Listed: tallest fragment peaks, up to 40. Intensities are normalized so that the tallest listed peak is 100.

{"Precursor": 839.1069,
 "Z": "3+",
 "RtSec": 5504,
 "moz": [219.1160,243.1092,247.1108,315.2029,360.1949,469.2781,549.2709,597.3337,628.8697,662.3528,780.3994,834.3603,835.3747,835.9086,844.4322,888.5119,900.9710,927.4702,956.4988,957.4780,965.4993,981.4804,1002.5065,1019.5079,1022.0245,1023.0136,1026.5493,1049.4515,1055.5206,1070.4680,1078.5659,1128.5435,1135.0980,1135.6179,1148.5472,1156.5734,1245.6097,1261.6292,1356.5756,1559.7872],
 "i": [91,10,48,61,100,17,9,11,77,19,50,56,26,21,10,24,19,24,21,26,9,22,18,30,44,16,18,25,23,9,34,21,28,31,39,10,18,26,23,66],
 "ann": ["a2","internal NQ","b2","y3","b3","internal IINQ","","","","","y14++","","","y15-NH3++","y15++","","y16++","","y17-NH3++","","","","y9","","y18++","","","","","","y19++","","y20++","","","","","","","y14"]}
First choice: M(ox)VIINQLQPFAEIC(cam)NDAKVPAK, probability 90%
Modifications: oxidation on M1 and carbamidomethylation on C14
Monoisotopic mass: 2514.2975 Da
Mass error: +0.6 ppm
Bond coverage: 8 of 21
Protein: General transcription factor II-I repeat domain-containing protein 1 (GTF2IRD1, Q9UHL9)
Position in protein: 872-893
Observed mass: 2514.299 Da
Stretches of unproven order: M1-V2, N5-Q6, P9-I13, C14-V19, P20-K22

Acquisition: Biological source: Homo sapiens. The sample: strain: U2OS; treatment: untreated; time: 0 h; extract: His10-SUMO-2 conjugate purification (denaturing). Peptides were produced with trypsin as the protease. Peptides were fragmented with HCD.